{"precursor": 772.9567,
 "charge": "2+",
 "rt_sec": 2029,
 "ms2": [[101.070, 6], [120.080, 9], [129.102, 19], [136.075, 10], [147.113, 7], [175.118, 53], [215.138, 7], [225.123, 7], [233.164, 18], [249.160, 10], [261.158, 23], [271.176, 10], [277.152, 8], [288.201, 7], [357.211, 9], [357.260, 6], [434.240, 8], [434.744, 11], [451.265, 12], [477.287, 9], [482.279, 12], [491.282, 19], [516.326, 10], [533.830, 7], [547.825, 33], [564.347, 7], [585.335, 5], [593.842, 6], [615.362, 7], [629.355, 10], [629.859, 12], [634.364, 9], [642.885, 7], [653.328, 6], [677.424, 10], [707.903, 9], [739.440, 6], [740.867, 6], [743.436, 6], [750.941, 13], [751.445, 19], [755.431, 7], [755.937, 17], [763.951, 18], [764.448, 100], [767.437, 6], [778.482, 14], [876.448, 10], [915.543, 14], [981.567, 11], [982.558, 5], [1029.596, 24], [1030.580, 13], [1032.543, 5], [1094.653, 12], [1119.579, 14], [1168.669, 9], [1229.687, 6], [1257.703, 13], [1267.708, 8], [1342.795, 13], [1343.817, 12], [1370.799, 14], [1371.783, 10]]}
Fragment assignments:
* 764.448 = precursor-NH3^2+
* 175.118 = y1
* 547.825 = b9^2+
* 1029.596 = y8
* 261.158 = b2
* 491.282 = b8^2+
* 763.951 = precursor-H2O^2+
* 233.164 = a2
* 1370.799 = b11
* 915.543 = y7
* 778.482 = y6
* 1342.795 = a11
* 1257.703 = b10
* 1094.653 = b9
* 451.265 = y3
* 629.859 = b10^2+ M+1
* 482.279 = b8-H2O^2+
* 981.567 = b8
* 434.744 = b7^2+
* 516.326 = b4
* 249.160 = LY-CO internal
* 271.176 = y2-NH3
* 677.424 = y5
* 629.355 = b10^2+
* 136.075 = imm(Y)
* 120.080 = imm(F)
* 707.903 = y11-NH3^2+
* 1168.669 = y9-NH3
* 634.364 = y10-NH3^2+
* 277.152 = LY internal
* 1267.708 = y10-NH3
* 434.240 = y3-NH3
* 215.138 = TL internal
* 288.201 = y2
* 642.885 = y10^2+
* 564.347 = y4
* 767.437 = b6
Proposed sequence: LFVRNHTLLYIR
Confidence: 99%
PTMs: none; Chemical formula: C73H117N21O16; Monoisotopic mass: 1543.8987 Da; Mass error: +0.1 ppm; Measured neutral mass: 1543.899 Da; Order not fixed by the main ion series: L1-F2, V3-R4

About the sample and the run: Recorded for this sample: run type: standard. Fragmentation used: HCD. The sample consists of synthetic peptides.